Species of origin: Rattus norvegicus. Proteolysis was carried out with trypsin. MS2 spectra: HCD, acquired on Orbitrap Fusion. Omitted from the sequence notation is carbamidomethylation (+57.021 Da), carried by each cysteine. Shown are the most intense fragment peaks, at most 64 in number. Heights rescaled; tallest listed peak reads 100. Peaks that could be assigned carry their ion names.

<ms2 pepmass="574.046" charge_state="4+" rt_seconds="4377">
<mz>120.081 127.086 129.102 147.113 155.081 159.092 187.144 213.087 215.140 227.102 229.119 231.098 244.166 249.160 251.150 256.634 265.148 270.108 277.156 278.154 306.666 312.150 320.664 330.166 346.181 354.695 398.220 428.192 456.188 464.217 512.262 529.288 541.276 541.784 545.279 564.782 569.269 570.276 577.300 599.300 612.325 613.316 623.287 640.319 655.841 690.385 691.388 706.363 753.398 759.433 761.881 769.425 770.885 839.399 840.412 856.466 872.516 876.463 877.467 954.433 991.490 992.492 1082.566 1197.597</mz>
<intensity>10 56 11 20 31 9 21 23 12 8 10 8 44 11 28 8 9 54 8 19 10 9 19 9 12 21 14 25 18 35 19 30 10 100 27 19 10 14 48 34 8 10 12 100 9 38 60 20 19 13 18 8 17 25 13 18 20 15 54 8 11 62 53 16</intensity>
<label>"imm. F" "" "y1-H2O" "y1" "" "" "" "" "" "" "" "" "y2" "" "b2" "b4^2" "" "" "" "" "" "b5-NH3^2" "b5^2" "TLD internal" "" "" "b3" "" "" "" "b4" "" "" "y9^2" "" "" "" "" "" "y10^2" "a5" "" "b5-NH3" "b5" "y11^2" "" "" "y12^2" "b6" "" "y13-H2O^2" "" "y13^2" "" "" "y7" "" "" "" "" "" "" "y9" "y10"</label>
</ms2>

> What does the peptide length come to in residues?
Residues: 19.

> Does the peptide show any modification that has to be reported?
No modifications to list.

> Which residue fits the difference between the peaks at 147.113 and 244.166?
The step is 97.053; proline (P) has residue mass 97.053 and matches it.

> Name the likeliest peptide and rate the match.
{"LHFNQIETLDPESFQHLPK": "secure"}

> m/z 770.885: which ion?
The signal at m/z 770.885 corresponds to y13^2, namely the last 13 residues (ETLDPESFQHLPK), charge 2+.

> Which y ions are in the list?
y1, y2, y7, y9, y10, y11, y12 and y13.